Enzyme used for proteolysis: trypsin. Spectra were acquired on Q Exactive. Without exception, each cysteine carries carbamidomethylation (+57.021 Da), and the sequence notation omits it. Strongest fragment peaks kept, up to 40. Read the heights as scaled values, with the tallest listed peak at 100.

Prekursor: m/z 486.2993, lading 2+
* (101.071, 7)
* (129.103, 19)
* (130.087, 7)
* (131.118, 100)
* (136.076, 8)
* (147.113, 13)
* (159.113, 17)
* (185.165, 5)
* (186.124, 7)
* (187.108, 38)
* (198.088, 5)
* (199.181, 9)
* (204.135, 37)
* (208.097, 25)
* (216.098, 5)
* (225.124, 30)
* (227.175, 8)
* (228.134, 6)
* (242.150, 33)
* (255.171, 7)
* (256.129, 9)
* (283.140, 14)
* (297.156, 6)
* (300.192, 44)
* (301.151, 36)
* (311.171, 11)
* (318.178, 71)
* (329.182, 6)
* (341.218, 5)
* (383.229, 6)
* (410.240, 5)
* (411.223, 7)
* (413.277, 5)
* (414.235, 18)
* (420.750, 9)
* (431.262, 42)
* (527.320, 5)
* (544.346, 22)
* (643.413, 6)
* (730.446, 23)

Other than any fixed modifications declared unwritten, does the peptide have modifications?
No, nothing to report.

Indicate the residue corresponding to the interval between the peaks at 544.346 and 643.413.
The gap amounts to 99.067; the matching residue is valine (V) at residue mass 99.068.

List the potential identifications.
LQSVIINGK
Chance of being right: 98%
Lower-ranked matches: none found

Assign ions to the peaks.
Q immonium: 101.07
y1-H2O: 129.10
y1-NH3: 130.09
y1: 147.11
y2-H2O: 186.12
y2-NH3: 187.11
int(QS-H2O): 198.09
int(II-CO): 199.18
y2: 204.14
int(QS): 216.10
b2-NH3: 225.12
int(II): 227.18
int(IN): 228.13
b2: 242.15
int(SVI): 300.19
y3-NH3: 301.15
b3-H2O: 311.17
y3: 318.18
b3: 329.18
int(IIN): 341.22
b4-H2O: 410.24
b4-NH3: 411.22
int(SVII): 413.28
y4-NH3: 414.24
y8-H2O 2+: 420.75
y4: 431.26
y5-NH3: 527.32
y5: 544.35
y6: 643.41
y7: 730.45

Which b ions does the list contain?
b2 and b3.